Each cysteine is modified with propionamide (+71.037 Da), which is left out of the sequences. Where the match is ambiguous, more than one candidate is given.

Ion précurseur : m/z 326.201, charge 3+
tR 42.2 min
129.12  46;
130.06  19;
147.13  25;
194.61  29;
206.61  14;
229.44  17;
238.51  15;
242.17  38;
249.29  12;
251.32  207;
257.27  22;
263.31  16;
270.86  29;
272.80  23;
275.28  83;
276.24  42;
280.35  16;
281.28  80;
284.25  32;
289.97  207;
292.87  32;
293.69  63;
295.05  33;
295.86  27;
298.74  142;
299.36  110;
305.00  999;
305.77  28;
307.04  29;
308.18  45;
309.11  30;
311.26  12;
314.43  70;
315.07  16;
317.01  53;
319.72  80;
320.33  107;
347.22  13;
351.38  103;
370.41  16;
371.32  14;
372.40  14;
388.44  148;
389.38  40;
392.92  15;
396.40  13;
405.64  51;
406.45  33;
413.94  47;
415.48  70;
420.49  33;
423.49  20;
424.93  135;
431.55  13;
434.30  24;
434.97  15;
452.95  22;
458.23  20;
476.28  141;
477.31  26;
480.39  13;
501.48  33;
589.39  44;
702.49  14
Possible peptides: {"M(ox)KAELIKK": "almost certain"}
Modifications: oxidation on M1
Formula: C43H81N11O12S
Monoisotopic mass: 975.5787 Da
Explained intensity: 27%
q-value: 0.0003
Protein: Trigger factor (tig, Q180E9)
Species: Clostridioides difficile
Neutral mass: 975.581 Da
Stretches of unproven order: A3-E4
Assignments:
129.12  46 = unknown;
130.06  19 = unknown;
147.13  25 = y1;
194.61  29 = unknown;
206.61  14 = unknown;
229.44  17 = unknown;
238.51  15 = unknown;
242.17  38 = unknown;
249.29  12 = unknown;
251.32  207 = y4 2+;
257.27  22 = y2-H2O;
263.31  16 = unknown;
270.86  29 = unknown;
272.80  23 = unknown;
275.28  83 = y2;
276.24  42 = unknown;
280.35  16 = unknown;
281.28  80 = unknown;
284.25  32 = unknown;
289.97  207 = unknown;
292.87  32 = unknown;
293.69  63 = unknown;
295.05  33 = unknown;
295.86  27 = unknown;
298.74  142 = unknown;
299.36  110 = unknown;
305.00  999 = unknown;
305.77  28 = unknown;
307.04  29 = unknown;
308.18  45 = unknown;
309.11  30 = unknown;
311.26  12 = unknown;
314.43  70 = unknown;
315.07  16 = unknown;
317.01  53 = unknown;
319.72  80 = unknown;
320.33  107 = parent-H2O 3+;
347.22  13 = unknown;
351.38  103 = y6 2+;
370.41  16 = unknown;
371.32  14 = unknown;
372.40  14 = unknown;
388.44  148 = y3;
389.38  40 = y3 isotope;
392.92  15 = unknown;
396.40  13 = unknown;
405.64  51 = unknown;
406.45  33 = unknown;
413.94  47 = unknown;
415.48  70 = y7 2+;
420.49  33 = unknown;
423.49  20 = unknown;
424.93  135 = unknown;
431.55  13 = unknown;
434.30  24 = unknown;
434.97  15 = unknown;
452.95  22 = unknown;
458.23  20 = unknown;
476.28  141 = b4;
477.31  26 = b4 isotope;
480.39  13 = unknown;
501.48  33 = y4;
589.39  44 = b5;
702.49  14 = b6

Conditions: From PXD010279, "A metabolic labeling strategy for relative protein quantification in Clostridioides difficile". The material is from Clostridioides difficile 630. Digestion protease: trypsin. Data were collected with CID fragmentation on LTQ Orbitrap Velos. Expect fragment mass errors of up to 0.5 m/z.